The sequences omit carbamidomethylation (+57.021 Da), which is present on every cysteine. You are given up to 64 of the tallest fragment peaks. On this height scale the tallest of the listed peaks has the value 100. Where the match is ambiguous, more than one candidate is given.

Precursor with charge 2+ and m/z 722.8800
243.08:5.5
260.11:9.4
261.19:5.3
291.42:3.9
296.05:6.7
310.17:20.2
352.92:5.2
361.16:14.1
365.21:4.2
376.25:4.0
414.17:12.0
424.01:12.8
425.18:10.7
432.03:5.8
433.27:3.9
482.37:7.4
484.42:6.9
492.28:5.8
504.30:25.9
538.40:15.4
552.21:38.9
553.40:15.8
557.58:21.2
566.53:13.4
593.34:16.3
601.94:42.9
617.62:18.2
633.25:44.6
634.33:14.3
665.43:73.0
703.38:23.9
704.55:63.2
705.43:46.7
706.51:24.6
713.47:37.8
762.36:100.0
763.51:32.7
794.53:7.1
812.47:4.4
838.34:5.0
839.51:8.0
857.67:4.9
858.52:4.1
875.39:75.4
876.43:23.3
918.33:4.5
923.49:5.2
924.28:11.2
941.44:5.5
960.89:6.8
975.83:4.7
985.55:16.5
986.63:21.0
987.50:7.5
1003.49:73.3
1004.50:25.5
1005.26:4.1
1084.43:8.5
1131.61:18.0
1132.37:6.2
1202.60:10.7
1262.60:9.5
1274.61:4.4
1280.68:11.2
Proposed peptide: ELAQQIEEE[Methyl]TIK (90%)
Elemental formula: C62H105N15O24 | Intensity explained: 58% | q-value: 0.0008 | Species: Homo sapiens
Ion assignments:
b2 243.08
y2 260.11
b3-18 296.05
y3 361.16
a4 414.17
y4 504.30
b5-18 552.21
b5-18 13C 553.40
y9^2+ 566.53
y10^2+ 601.94
y5 633.25
y5 13C 634.33
p-18^2+ 713.47
y6 762.36
y6 13C 763.51
b7 812.47
y7 875.39
y7 13C 876.43
b8-18 923.49
b8 941.44
y8-18 985.55
y8 1003.49
y8 13C 1004.50
b9 1084.43
y9 1131.61
y10 1202.60
b11-18 1280.68

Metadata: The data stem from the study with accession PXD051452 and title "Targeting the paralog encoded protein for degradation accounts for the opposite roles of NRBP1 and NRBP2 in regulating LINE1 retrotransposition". Species of origin: Homo sapiens. Recorded for this sample: strain: MCF-7; material: cells; extract: immunoprecipitate, in-gel trypsin digest. Protease: trypsin. Low-resolution MS/MS; allow 0.5 m/z on fragment masses.